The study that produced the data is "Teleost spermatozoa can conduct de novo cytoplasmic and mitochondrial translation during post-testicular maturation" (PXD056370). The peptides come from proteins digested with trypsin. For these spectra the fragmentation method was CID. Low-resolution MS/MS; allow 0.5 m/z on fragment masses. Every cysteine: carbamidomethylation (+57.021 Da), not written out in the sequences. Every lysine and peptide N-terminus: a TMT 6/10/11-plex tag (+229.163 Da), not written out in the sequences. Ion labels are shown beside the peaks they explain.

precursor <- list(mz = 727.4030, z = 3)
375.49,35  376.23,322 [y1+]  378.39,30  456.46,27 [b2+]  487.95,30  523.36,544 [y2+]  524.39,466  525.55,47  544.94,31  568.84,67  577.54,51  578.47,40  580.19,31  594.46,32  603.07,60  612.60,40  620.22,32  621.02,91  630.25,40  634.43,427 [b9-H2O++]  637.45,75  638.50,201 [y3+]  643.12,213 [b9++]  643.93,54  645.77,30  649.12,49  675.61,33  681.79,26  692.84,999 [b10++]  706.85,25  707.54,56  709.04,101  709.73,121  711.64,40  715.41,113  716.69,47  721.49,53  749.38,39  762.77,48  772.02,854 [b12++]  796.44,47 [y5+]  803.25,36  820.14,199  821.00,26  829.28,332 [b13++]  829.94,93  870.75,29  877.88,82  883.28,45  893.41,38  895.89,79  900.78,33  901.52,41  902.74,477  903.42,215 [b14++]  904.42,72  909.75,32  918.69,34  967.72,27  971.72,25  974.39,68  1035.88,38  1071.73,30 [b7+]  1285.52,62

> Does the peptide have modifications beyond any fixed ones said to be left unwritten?
None to report.

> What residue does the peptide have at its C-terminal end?
Residue: lysine (K).

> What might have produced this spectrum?
  EPLQWSTTLVASDFK	0.99

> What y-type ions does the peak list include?
y1, y2, y3 and y5.

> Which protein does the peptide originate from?
Outer dynein arm docking complex subunit 2 (ODAD2, A0A671YSG6), residues 55 to 69.